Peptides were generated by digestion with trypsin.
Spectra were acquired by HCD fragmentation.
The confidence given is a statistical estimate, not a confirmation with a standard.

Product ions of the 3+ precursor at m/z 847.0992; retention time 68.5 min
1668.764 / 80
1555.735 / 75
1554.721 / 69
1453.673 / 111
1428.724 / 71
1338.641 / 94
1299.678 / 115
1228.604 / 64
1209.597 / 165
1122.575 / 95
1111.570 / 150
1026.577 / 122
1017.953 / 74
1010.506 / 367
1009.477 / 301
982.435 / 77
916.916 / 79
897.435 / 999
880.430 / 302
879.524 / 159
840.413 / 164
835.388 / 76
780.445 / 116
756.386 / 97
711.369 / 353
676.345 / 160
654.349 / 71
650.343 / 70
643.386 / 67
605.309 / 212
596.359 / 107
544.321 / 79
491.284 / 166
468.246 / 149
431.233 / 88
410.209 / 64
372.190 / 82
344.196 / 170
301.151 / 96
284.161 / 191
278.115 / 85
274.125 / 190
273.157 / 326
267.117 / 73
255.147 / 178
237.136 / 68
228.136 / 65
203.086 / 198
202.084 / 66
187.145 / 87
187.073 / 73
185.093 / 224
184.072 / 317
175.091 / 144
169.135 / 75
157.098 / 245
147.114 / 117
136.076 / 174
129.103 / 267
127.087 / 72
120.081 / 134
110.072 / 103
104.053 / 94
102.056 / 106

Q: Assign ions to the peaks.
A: 147.114 is y1; 491.284 is y5; 654.349 is y6; 711.369 is y7; 840.413 is y8; 897.435 is y9; 1111.570 is y11; 880.430 is y17^2+; 185.093 is b2; 284.161 is b3; 431.233 is b4; 544.321 is b5; 643.386 is b6; 780.445 is b7; 1026.577 is b9; 1299.678 is b12; 650.343 is b12^2+; 1428.724 is b13; 129.103 is y1-H2O; 756.386 is b14-H2O^2+; 157.098 is a2; 187.073 is int(GE); 237.136 is int(VH); 278.115 is int(GYG); 344.196 is int(PVF); 102.056 is Imm-E; 110.072 is Imm-H; 120.081 is Imm-F; 136.076 is Imm-Y

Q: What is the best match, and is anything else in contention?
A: SPVFIVHVFSGEETLGEGYGSSLK, 99%

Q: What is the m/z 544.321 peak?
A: The ion at m/z 544.321 is b5, corresponding to the first 5 residues (SPVFI), charge 1+.